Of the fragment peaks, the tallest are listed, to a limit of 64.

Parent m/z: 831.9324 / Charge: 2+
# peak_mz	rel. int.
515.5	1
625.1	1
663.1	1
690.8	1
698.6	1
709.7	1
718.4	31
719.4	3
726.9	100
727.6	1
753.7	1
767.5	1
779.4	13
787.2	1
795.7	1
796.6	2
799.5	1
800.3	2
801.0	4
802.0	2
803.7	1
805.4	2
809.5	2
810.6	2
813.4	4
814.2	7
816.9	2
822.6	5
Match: NIQVGLTSGGQSFQAR, favoured
Interpreted peaks:
718.4 y14(2+)
813.4 b8

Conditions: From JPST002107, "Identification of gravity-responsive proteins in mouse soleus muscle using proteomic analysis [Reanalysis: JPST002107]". In terms of species, the sample is from Mus musculus. Digestion protease: trypsin. Spectra from LTQ Orbitrap Elite, fragmentation method CID. Fragment masses are of low resolution, good to about 0.5 m/z.